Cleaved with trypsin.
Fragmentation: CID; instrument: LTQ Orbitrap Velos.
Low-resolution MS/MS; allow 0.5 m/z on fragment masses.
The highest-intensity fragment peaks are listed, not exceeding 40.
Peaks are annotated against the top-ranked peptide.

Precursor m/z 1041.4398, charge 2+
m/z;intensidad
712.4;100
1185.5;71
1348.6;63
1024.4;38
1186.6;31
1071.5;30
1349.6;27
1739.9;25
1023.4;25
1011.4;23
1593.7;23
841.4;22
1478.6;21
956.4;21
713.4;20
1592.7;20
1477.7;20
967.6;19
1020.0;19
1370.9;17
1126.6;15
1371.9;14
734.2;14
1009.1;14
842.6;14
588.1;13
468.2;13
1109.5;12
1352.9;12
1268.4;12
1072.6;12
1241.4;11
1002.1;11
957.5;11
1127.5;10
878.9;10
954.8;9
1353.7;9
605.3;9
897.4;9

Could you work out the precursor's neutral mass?
2080.865 Da, calculated as (m/z − 1.00728) × 2.

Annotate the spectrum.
{"y4": 468.2, "y6 +PF": 712.4, "y7 +E": 841.4, "y8 +D": 956.4, "y9 +D": 1071.5, "y10 +N": 1185.5, "y11 +Y": 1348.6, "y12 +E": 1477.7, "y13 +D": 1592.7, "y14 +F": 1739.9, "b5": 605.3, "b6 +E": 734.2, "b7 +Y": 897.4, "b8 +N": 1011.4, "b9 +D": 1126.6, "b10 +D": 1241.4, "b9-NH3": 1109.5, "y6 13C": 713.4, "y7 13C": 842.6, "y8 13C": 957.5, "y9 13C": 1072.6, "b9 13C": 1127.5, "y10 13C": 1186.6, "y11 13C": 1349.6, "y12 13C": 1478.6, "y13 13C": 1593.7}

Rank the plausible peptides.
WGVFDEYNDDEPFYSAK
ID confidence: 0.99
Other candidates: none

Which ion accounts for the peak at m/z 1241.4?
The peak at m/z 1241.4 is b10: the first 10 residues (WGVFDEYNDD), charge 1+.

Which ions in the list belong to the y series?
y4, y6, y7, y8, y9, y10, y11, y12, y13 and y14.

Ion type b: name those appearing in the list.
b5, b6, b7, b8, b9 and b10.

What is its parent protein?
Calcium-activated chloride channel regulator 1 (A0A8D0MK94), residues 161 to 177 (not unique: other genes encoding it, 15).